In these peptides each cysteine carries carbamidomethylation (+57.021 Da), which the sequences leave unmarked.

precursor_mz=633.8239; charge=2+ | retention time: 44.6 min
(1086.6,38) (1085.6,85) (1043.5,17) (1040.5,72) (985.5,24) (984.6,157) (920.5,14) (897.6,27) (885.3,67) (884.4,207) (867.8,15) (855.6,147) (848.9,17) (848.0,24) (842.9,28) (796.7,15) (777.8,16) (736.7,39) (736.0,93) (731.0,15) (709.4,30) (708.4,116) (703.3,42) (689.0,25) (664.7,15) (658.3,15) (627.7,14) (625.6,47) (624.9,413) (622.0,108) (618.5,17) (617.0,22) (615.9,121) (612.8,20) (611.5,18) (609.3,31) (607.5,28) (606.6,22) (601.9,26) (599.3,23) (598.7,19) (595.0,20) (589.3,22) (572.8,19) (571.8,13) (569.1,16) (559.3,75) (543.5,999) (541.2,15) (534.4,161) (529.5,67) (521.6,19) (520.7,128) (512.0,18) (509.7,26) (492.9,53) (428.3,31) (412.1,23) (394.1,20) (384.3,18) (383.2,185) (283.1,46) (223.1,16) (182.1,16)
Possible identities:
1) ILRPEVM[Oxidation]ETY, 99%
PTMs: oxidation on M7
Elemental formula: C56H91N13O18S
Calculated monoisotopic mass: 1265.6326 Da
Explained intensity: 70%
Protein: Mannosyl-oligosaccharide 1,2-alpha-mannosidase IA (MAN1A1, P33908)
Location: 543-552
Observed mass: 1265.633 Da
Annotation: 283.1 y(2), 383.2 b(3), 384.3 b(3) isotope, 412.1 y(3), 520.7 y(8)++, 534.4 b(9)-H2O++, 543.5 b(9)++, 559.3 y(4), 609.3 b(5), 624.9 prec-H2O++, 708.4 b(6), 709.4 b(6) isotope, 855.6 b(7), 884.4 y(7), 885.3 y(7) isotope, 984.6 b(8), 985.5 b(8) isotope, 1040.5 y(8), 1085.6 b(9), 1086.6 b(9) isotope

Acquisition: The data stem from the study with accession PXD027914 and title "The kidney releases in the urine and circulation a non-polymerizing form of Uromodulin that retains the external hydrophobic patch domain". organism=Homo sapiens. The sample was digested using chymotrypsin. Fragmented using CID. Low-resolution MS/MS; allow 0.5 m/z on fragment masses.